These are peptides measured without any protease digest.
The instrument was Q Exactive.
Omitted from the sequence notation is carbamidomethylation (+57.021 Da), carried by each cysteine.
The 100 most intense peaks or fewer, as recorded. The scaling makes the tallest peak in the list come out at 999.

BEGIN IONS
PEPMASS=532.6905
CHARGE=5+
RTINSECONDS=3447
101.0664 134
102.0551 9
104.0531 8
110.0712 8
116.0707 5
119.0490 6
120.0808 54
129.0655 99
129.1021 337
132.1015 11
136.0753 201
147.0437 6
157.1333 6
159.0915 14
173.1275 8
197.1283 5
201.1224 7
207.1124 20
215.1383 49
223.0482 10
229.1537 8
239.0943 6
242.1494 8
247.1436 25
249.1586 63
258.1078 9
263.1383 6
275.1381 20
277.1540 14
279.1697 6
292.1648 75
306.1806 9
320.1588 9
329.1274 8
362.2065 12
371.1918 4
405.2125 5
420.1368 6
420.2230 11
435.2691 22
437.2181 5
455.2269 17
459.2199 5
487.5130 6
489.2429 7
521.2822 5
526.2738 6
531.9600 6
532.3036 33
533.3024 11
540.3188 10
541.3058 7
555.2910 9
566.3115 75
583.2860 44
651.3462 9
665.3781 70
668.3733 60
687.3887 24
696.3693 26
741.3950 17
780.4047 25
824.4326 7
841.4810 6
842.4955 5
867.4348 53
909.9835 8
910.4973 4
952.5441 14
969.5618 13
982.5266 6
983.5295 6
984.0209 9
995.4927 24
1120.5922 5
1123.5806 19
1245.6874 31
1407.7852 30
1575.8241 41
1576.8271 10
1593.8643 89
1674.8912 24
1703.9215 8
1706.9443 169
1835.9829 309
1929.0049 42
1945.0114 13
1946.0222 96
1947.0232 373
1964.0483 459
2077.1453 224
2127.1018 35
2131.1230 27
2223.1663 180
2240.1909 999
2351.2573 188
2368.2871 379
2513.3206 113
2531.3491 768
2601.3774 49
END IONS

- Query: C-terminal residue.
  That is leucine or isoleucine (L/I).

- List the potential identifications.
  {"GAYKYIQELWRKKQSDVMRFL": 0.99}

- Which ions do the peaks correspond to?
  132.10 -> y(1) +L | 279.17 -> y(2) +F | 435.27 -> y(3) +R | 566.31 -> y(4) +M | 665.38 -> y(5) +V | 780.40 -> y(6) +D | 867.43 -> y(7) +S | 995.49 -> y(8) +Q | 1123.58 -> y(9) +K | 1407.79 -> y(11) +RK | 1593.86 -> y(12) +W | 1706.94 -> y(13) +L | 1835.98 -> y(14) +E | 1964.05 -> y(15) +Q | 982.53 -> y(15)^2+ | 2077.15 -> y(16) +I | 2240.19 -> y(17) +Y | 1120.59 -> y(17)^2+ | 2368.29 -> y(18) +K | 2531.35 -> y(19) +Y | 521.28 -> y(20)^5+ +A | 129.07 -> b(2) +GA | 420.22 -> b(4) +YK | 583.29 -> b(5) +Y | 696.37 -> b(6) +I | 824.43 -> b(7) +Q | 489.24 -> y(8)-H2O^2+ | 909.98 -> y(14)-NH3^2+ | 1946.02 -> y(15)-H2O | 1947.02 -> y(15)-NH3 | 2223.17 -> y(17)-NH3 | 2351.26 -> y(18)-NH3 | 2513.32 -> y(19)-H2O | 555.29 -> a(5) | 668.37 -> a(6) | 242.15 -> int IQ | 249.16 -> int YI-CO | 258.11 -> int QE | 277.15 -> int YI | 292.16 -> int YK | 371.19 -> int IQE | 405.21 -> int YIQ | 455.23 -> int YKY | 459.22 -> int KQSD | 533.30 -> int KYIQ | 102.06 -> imm(E) | 104.05 -> imm(M) | 120.08 -> imm(F) | 136.08 -> imm(Y) | 159.09 -> imm(W)